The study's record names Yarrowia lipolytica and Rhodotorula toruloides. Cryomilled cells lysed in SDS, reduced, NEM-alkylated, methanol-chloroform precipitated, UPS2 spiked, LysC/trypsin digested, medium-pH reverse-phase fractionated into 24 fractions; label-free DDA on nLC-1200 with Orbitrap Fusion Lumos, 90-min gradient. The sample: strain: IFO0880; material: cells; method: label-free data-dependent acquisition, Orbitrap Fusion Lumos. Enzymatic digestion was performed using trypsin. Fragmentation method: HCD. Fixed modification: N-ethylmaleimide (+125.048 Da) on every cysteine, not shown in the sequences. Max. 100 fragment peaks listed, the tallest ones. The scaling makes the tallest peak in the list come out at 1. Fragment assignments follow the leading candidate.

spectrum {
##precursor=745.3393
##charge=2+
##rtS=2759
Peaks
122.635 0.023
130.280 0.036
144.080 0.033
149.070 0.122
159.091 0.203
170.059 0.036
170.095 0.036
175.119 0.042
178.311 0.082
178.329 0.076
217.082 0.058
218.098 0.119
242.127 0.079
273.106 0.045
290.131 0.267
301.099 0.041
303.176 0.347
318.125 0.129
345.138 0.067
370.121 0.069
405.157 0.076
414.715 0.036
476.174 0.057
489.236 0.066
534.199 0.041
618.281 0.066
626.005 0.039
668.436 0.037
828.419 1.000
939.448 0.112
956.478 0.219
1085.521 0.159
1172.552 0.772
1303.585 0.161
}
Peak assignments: 175.12 (y1+) | 303.18 (y2+) | 489.24 (y4+) | 618.28 (y5+) | 828.42 (y7+) | 414.72 (y7++) | 956.48 (y8+) | 1085.52 (y9+) | 1172.55 (y10+) | 1303.59 (y11+) | 318.13 (b2+) | 405.16 (b3+) | 534.20 (b4+) | 939.45 (y8-NH3+) | 290.13 (a2+) | 217.08 (internal SE) | 345.14 (internal SEQ) | 159.09 (imm(W))
Peptide call: WMSEQPLEADQR (high, 99%)
Mods: none; Molecular formula: C63H96N18O22S; Monoisotopic mass: 1488.6667 Da; Precursor error: -1.8 ppm; Explained intensity: 80%; Bond coverage: 9 of 11; Neutral mass: 1488.664 Da; Stretches of unproven order: P6-L7, A9-D10